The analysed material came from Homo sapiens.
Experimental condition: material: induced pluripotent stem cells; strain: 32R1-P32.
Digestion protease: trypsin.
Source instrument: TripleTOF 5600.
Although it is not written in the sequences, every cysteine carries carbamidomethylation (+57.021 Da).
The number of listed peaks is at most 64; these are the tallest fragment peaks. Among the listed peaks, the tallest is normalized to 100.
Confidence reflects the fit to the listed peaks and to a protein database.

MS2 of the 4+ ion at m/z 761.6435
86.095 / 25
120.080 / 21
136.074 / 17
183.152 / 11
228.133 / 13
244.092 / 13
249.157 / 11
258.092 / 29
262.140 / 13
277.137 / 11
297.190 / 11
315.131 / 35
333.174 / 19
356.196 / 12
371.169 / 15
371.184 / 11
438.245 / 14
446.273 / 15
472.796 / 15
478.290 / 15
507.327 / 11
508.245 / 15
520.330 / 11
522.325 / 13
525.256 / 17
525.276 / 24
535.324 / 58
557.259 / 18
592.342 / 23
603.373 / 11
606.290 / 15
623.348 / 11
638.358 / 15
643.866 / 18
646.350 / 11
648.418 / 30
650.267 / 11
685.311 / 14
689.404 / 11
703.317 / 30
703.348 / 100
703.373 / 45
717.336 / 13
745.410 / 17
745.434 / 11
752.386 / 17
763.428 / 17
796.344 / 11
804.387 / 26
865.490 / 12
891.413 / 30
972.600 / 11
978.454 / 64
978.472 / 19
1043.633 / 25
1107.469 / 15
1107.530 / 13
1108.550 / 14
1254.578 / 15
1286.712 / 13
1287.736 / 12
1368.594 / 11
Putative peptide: VAGPPILNPIANEIYLNFESSTPCLADK 99%
Modified residues: only the fixed ones | Theoretical neutral mass: 3042.5372 Da | Precursor error: +2.5 ppm | Intensity explained: 50% | Bonds covered: 15 of 27 | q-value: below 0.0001 | Protein: Cation-independent mannose-6-phosphate receptor (IGF2R, P11717) | Residues: 1727-1754 | Protein's organism: Homo sapiens
Peaks accounted for:
- 86.095: L/I immonium
- 120.080: F immonium
- 136.074: Y immonium
- 228.133: b3
- 244.092: int NE
- 258.092: int PC
- 262.140: y2
- 315.131: int ANE
- 333.174: y3
- 507.327: a6
- 535.324: b6
- 606.290: y5
- 648.418: b7
- 703.348: y6
- 745.434: b8-NH3
- 804.387: y7
- 891.413: y8
- 972.600: b10
- 978.454: y9
- 1043.633: b11
- 1254.578: y11
- 1286.712: b13
- 1368.594: y12